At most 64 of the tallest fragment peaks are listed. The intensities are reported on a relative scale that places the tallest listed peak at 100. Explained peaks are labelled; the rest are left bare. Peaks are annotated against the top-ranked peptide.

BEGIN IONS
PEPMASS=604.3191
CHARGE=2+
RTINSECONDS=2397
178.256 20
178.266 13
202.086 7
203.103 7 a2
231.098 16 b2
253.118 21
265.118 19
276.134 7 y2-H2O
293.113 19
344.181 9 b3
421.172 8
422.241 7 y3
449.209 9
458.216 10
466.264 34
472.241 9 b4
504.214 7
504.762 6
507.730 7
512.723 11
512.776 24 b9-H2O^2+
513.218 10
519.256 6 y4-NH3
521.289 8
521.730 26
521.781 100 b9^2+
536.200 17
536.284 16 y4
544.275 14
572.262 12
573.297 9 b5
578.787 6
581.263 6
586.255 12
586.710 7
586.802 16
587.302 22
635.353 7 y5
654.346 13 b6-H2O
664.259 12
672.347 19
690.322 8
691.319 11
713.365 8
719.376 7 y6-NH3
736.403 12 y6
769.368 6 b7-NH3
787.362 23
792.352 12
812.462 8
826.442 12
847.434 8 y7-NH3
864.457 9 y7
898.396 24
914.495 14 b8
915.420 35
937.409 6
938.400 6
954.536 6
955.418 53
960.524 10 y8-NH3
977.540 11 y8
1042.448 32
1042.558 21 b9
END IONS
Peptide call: TEIQTVNKQF (0.99)
Mods: none
Chemical formula: C53H86N14O18
Theoretical neutral mass: 1206.6245 Da
Precursor error: -0.7 ppm
Protein: Aspartate--tRNA ligase, cytoplasmic (DARS1, P14868)
Position in protein: 323-332
Order not shown by the fragments: T1-E2
Further peaks fit a co-eluting peptide: YEQDQKYSF, charge 2, m/z 604.27; its peaks: y2 253.118, b2 293.113, b3 421.172, b4 536.200, y4 544.275, b5 664.259, y6 787.362, b6 792.352, y7 915.420, b7 955.418, b8 1042.448

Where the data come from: This one is from Homo sapiens. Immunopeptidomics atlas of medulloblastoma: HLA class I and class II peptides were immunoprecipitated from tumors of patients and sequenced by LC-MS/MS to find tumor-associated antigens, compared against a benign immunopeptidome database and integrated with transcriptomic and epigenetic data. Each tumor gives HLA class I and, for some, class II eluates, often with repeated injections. Conditions of this sample: material: brain tumor tissue; clinical group: medulloblastoma; extract: HLA class I immunoprecipitation (W6/32). Keep in mind that nobody digested this sample with a protease before measuring it. The measurements used Orbitrap Fusion Lumos as the mass spectrometer and CID for fragmentation.